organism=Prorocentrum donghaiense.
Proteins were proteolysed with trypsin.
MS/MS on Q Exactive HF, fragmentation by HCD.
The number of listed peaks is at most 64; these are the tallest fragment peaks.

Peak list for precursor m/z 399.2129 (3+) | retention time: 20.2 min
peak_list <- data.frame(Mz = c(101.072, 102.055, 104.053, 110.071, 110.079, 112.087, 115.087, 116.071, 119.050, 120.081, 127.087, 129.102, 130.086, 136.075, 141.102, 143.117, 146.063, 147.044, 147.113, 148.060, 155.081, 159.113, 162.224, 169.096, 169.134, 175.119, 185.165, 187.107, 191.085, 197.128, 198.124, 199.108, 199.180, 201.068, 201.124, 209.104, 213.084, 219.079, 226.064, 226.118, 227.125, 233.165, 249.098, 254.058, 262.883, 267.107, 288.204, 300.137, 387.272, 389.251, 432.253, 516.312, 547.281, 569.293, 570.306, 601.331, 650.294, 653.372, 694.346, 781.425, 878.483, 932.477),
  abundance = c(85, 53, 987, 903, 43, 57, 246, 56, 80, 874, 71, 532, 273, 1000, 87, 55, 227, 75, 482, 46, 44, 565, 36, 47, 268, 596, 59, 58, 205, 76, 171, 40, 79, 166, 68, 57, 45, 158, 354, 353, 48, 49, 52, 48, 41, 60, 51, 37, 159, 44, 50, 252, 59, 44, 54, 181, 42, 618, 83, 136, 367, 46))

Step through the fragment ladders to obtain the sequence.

The precursor at m/z 399.2129, charge 3+, has a neutral mass of 1194.617 Da.

Starting from water plus a proton (19.018), the y series reads from the C-terminus:
y1 175.119: +156.101 = R
y2 288.204: +113.085 = L/I
y3 387.272: +99.068 = V
y4 516.312: +129.040 = E
y5 653.372: +137.060 = H
y6 781.425: +128.053 = Q
y7 878.483: +97.058 = P
Delta mass, final y ion to intact peptide (MH+): 317.14 = unidentified residues

The steps fix <gap 317.14>PQHEVLR, where a mass stands for residues that they leave open. Any L could be I.

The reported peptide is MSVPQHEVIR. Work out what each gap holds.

317.14: MSV, 317.141 by calculation
Total: 1194.618 Da calculated, 1194.617 Da from the precursor.

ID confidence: confident, 99%
Peak assignments: {"immonium M": 104.053, "immonium H": 110.071, "y5": 653.372, "y1": 175.119, "y7": 878.483, "y4": 516.312, "a2": 191.085, "b2-H2O": 201.068, "y3": 387.272, "b2": 219.079, "y6": 781.425, "immonium Q": 101.072, "immonium R-NH3": 112.087, "immonium E": 102.055, "y2": 288.204, "b3-H2O": 300.137}